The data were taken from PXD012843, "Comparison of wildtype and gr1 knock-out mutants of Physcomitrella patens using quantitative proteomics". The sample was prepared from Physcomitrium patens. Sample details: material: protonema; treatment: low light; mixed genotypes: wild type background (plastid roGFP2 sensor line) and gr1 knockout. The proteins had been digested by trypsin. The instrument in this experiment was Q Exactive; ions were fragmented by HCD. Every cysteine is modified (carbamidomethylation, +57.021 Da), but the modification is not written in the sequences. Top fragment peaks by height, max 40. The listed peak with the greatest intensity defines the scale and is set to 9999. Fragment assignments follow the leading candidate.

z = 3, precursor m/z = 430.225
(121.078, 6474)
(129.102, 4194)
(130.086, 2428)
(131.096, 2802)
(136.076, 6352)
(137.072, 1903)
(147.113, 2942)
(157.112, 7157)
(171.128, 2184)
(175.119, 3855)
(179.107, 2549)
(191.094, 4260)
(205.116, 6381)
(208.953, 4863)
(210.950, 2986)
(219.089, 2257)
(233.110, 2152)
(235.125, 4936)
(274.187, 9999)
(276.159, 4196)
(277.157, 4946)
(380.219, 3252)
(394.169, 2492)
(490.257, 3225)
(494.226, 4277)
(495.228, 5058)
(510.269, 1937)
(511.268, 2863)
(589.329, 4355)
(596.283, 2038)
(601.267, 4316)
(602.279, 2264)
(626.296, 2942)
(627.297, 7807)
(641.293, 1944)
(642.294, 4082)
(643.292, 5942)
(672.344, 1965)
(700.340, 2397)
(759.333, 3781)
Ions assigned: 175.119 [y1 +R] | 274.187 [y2 +V] | 490.257 [y4 +TD] | 589.329 [y5 +V] | 601.267 [b5] | 700.340 [b6 +V] | 672.344 [a6]
Best hit: SRNDQVVTDVR
Chance of being right: 0.99
Modified residues: none; Calculated mass: 1287.6531 Da; Intensity explained: 19%; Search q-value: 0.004; From protein: argininosuccinate lyase (LOC112295280, A0A2K1J0X5); Species: Physcomitrium patens; Neutral mass: 1287.653 Da